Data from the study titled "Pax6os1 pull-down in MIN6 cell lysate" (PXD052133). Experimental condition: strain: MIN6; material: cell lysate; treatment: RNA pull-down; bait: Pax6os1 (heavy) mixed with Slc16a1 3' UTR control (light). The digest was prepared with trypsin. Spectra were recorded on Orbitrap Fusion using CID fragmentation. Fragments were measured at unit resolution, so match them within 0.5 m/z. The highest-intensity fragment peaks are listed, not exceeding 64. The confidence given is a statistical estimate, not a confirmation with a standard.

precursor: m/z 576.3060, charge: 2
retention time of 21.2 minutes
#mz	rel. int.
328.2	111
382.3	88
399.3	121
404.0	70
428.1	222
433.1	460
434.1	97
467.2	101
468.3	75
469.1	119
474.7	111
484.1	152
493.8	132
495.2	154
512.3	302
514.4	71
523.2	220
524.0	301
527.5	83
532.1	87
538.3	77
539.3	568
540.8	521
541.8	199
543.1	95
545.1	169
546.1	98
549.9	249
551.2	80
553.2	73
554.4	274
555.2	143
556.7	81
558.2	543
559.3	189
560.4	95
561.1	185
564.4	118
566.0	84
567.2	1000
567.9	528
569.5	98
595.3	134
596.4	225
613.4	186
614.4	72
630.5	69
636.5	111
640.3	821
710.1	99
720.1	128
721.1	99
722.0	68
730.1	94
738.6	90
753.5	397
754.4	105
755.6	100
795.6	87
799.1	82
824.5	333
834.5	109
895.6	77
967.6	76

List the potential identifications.
* ANAAALTPEQR(+10)	99%

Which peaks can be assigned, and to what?
539.3 (y4), 640.3 (y5 +T), 753.5 (y6 +L), 824.5 (y7 +A), 895.6 (y8 +A), 540.8 (y10²⁺ +NA), 328.2 (b4), 399.3 (b5 +A), 512.3 (b6 +L), 613.4 (b7 +T), 967.6 (b10 +PEQ), 495.2 (b6-NH3), 595.3 (b7-H2O), 567.2 (prec-H2O²⁺), 614.4 (b7 isotope), 754.4 (y6 isotope)

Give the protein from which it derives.
IgE-binding protein (Iap, P03975), residues 303 to 313 (shared; other genes: 4).

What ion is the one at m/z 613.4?
The ion observed at m/z 613.4 is b7. It represents the first 7 residues (ANAAALT), charge 1+.

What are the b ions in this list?
b4, b5, b6, b7 and b10.

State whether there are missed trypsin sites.
No.